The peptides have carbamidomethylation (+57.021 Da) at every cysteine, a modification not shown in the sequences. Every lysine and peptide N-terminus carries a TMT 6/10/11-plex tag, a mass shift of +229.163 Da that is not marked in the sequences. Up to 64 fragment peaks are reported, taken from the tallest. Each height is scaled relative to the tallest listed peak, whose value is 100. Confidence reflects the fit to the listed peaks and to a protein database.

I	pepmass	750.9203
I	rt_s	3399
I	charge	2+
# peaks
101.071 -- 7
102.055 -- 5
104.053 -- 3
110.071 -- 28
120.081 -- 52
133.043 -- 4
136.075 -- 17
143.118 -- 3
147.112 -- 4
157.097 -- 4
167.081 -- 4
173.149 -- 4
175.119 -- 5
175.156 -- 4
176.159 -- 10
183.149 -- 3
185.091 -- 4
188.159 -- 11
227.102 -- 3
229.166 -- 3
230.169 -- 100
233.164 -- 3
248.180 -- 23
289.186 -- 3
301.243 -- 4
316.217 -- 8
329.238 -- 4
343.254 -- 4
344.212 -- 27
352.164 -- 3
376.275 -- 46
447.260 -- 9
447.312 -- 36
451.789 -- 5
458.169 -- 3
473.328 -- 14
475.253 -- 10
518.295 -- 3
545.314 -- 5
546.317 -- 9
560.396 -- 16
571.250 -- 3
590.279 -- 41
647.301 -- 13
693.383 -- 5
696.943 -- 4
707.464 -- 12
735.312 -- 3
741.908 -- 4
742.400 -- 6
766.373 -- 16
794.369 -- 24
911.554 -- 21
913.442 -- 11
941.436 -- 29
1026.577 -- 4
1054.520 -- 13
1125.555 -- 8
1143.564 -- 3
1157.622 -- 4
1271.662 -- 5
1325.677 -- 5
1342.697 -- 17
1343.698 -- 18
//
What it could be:
1. NMDGFFIAK (99%)
Molecular formula: C64[13C]8H111N13[15N]2O17S
Theoretical neutral mass: 1499.8212 Da
Precursor error: +3.2 ppm
Matched intensity: 66%
Cleavages seen: 8 of 8
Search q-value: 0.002
Protein: 28S rRNA (cytosine(4447)-C(5))-methyltransferase (NOP2, P46087)
Protein's organism: Homo sapiens
Precursor neutral mass: 1499.826 Da
Termini: one end was not made by the enzyme
Peak annotations: y(1) 376.275; y(2) 447.312; y(3) 560.396; y(4) 707.464; y(6) 911.554; y(7) 1026.577; y(8) 1157.622; b(1) 344.212; b(2) 475.253; b(3) 590.279; b(4) 647.301; b(5) 794.369; b(6) 941.436; b(7) 1054.520; b(8) 1125.555; a(1) 316.217; a(2) 447.260; a(5) 766.373; a(6) 913.442; precursor-18^2 741.908; precursor-17^2 742.400; internal GFF 352.164; immonium M 104.053; immonium F 120.081; whole tag 230.169

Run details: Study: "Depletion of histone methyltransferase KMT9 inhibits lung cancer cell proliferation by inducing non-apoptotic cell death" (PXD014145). The specimen is from Homo sapiens. Sample conditions: strain: A549; material: cells; time: 3 days after transfection; medium: DMEM with 10% fetal calf serum; mixed conditions: siControl and siKMT9alpha knock-down, 4 replicates each. The digest was prepared with trypsin. Spectra were recorded on Q Exactive using HCD fragmentation.